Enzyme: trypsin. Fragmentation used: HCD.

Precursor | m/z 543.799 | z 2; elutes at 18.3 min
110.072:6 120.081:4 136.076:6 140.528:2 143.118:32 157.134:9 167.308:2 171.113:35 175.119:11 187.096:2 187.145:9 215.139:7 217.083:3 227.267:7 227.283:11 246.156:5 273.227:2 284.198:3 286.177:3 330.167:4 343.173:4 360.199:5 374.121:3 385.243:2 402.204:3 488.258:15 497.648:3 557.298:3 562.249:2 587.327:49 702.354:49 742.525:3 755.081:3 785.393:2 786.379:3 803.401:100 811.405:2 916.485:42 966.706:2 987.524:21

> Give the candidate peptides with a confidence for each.
VAITDVQNAR
Match confidence: 99%
Not ruled out: none

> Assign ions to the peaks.
143.118,a2
171.113,b2
175.119,y1
187.145,internal IT-CO
215.139,internal IT
217.083,internal TD
246.156,y2
284.198,b3
286.177,internal AIT
330.167,internal ITD
343.173,y3-NH3
360.199,y3
385.243,b4
402.204,y7^2+
488.258,y4
587.327,y5
702.354,y6
785.393,y7-H2O
786.379,y7-NH3
803.401,y7
916.485,y8
987.524,y9

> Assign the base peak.
At m/z 803.401 the ion is y7, which denotes the last 7 residues (TDVQNAR), charge 1+.

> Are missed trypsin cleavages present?
No.